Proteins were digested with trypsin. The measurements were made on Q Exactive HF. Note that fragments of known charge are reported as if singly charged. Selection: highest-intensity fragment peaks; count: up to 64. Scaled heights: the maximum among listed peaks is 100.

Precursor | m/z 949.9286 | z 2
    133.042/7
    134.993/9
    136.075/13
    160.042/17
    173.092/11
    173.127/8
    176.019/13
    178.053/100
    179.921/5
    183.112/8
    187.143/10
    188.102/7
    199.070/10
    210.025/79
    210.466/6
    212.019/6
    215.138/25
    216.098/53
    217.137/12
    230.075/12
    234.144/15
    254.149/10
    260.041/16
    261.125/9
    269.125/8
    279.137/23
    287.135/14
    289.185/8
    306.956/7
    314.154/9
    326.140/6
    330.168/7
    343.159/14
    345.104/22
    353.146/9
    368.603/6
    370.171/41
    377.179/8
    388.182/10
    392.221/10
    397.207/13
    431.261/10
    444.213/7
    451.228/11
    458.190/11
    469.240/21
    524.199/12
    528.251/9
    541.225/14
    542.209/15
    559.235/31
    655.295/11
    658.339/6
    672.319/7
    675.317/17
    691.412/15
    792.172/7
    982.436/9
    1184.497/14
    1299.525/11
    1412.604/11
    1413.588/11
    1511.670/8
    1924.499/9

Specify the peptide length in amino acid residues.
Length: 17 residues.

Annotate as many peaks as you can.
136.075 (immonium Y); 188.102 (a2); 199.070 (b2-NH3); 216.098 (b2); 234.144 (y2); 269.125 (b3-H2O); 287.135 (b3); 370.171 (b4-H2O); 388.182 (b4); 397.207 (y3); 469.240 (b5-H2O); 528.251 (y4); 675.317 (y5); 982.436 (y8); 1184.497 (y10); 1299.525 (y11); 1412.604 (y12); 1511.670 (y13)

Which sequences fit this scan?
NTATVLDSDGSYFMYSK
Certainty: 99%